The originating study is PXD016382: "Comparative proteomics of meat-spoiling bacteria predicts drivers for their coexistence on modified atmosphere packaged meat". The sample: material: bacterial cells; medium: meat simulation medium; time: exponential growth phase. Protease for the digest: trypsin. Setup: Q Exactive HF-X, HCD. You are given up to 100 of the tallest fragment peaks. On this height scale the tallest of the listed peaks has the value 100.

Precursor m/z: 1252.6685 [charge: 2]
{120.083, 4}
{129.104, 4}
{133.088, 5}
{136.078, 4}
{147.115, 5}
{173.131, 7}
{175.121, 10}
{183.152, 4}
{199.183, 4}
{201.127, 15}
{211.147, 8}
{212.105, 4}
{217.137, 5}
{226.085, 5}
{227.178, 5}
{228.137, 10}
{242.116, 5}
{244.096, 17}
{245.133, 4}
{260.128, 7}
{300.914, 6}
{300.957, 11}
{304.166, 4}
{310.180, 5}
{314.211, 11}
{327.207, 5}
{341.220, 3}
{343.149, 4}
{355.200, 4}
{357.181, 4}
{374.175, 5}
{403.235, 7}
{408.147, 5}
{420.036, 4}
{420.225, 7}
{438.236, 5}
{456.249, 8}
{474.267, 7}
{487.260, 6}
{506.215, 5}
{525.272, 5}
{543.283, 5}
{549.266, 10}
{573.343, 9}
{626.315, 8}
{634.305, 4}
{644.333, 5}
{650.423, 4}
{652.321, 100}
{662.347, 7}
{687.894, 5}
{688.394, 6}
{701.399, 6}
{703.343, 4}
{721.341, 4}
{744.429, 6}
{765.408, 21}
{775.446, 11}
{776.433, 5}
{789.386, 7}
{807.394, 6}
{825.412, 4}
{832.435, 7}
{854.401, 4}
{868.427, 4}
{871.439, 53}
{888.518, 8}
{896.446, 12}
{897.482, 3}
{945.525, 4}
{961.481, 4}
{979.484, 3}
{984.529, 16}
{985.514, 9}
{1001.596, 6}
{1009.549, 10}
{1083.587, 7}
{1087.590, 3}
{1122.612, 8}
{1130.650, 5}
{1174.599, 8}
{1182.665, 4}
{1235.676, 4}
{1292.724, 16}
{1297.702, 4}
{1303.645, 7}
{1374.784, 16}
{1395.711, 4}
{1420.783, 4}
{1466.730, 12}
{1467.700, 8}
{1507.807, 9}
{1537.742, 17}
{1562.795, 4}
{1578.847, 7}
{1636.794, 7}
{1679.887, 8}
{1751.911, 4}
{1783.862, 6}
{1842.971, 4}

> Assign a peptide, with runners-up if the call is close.
TGTLTSTYTASQGLLLMIPNMYK
Confidence: probable, 90%

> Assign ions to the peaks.
652.32 (y5); 765.41 (y6); 1292.72 (y11); 896.45 (y7); 1009.55 (y8); 1507.81 (y13); 1122.61 (y9); 1679.89 (y15); 456.25 (b5-H2O); 662.35 (b7); 1578.85 (y14); 260.13 (b3); 474.27 (b5); 807.39 (b8-H2O); 543.28 (b6-H2O); 310.18 (y2); 506.22 (int PNMY); 147.12 (y1); 242.12 (b3-H2O); 644.33 (b7-H2O); 343.15 (int PNM); 1420.78 (y12); 136.08 (immonium Y); 1842.97 (y16); 1235.68 (y10); 355.20 (b4-H2O); 129.10 (y1-H2O); 825.41 (b8); 979.48 (b10-H2O)

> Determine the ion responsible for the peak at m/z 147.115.
m/z 147.115 = y1; the last residue (K), charge 1+.

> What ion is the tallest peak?
Peak m/z 652.321 -> y5: the last 5 residues (PNMYK), charge 1+.

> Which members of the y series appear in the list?
y1, y2, y5, y6, y7, y8, y9, y10, y11, y12, y13, y14, y15 and y16.

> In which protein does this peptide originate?
Pyruvate:ferredoxin (Flavodoxin) oxidoreductase (nifJ, A0AAW8R9F2, Carnobacterium divergens), residues 76 to 98.